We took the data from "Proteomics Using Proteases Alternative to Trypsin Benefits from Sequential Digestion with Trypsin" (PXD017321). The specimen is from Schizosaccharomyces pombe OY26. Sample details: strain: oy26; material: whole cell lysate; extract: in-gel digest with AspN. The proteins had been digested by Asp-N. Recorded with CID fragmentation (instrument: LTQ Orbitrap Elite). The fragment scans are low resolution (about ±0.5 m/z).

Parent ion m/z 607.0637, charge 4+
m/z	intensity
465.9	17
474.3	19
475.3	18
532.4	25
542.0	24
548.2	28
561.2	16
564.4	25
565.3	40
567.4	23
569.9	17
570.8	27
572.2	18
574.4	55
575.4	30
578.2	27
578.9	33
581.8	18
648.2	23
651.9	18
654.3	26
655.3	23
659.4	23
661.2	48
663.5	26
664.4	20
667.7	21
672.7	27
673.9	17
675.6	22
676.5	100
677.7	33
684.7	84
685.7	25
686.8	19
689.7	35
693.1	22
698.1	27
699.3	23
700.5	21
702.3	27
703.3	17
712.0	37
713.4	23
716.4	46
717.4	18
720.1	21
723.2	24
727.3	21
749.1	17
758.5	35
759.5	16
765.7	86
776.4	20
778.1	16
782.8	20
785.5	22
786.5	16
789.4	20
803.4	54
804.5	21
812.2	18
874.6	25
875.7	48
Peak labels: b4 = 548.2; b11++ or b5 = 676.5; b12++ = 712.0; y6 = 716.4; y6 13C = 717.4; y14++ = 758.5; b20+++ = 765.7; b13++ = 776.4; y7 = 803.4; y7 13C = 804.5; y16++ = 875.7
Proposed sequence: DREFKSFAEKIAEASEGRIEL
P(correct): 99%
Elemental formula: C106H169N29O36; Error: -1.2 ppm; Share of listed intensity explained: 27%; Source protein: FACT complex subunit spt16 (spt16, O94267); Residues: 784-804; Taxon: Schizosaccharomyces pombe; Measured neutral mass: 2424.226 Da; Stretches of unproven order: D1-F4, S6-F7, A8-A12, E16-E20